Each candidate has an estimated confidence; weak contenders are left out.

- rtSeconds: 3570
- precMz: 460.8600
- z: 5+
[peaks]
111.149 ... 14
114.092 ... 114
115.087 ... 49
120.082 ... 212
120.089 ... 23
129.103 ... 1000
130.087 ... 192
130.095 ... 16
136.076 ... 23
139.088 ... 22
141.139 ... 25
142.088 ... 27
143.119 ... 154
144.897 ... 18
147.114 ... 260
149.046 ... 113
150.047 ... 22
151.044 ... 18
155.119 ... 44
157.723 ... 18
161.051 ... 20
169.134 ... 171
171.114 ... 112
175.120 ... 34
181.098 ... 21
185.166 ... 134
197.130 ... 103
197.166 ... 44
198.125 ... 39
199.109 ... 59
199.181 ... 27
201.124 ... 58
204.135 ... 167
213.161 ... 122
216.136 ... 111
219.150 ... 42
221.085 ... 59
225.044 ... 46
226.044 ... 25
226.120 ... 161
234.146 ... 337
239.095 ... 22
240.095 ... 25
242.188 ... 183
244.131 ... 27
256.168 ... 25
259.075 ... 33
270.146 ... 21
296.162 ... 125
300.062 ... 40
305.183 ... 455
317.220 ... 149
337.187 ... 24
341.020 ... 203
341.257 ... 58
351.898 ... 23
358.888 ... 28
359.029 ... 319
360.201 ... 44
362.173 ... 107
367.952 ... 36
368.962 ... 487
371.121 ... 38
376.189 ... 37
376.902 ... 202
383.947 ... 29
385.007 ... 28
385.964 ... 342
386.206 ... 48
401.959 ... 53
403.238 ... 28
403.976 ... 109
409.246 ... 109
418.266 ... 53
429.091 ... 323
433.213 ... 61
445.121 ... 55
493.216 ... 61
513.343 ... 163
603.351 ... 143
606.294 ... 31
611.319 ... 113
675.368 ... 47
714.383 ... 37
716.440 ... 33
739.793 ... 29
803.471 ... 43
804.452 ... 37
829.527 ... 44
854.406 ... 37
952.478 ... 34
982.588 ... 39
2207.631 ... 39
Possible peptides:
1. LKVFDLLKDEAPQKAADIASK - highly likely, 90%
Molecular formula: C104H174N26O32 | Theoretical neutral mass: 2299.2787 Da | Taxon: Homo sapiens
Peak annotations:
imm(F): 120.082
y1-H2O: 129.103
y1-NH3: 130.087
y1: 147.114
y4-NH3^2+: 201.124
y2-H2O: 216.136
y2: 234.146
b2: 242.188
y3: 305.183
b3: 341.257
int(VFD): 362.173
int(FDL): 376.189
int(KAAD): 386.206
y4: 418.266
b5: 603.351
int(PQKAAD): 611.319
y7: 675.368
b6: 716.440
y8: 803.471
b7: 829.527

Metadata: The sample under study is from Homo sapiens. Digestion: trypsin. Fragmented by HCD.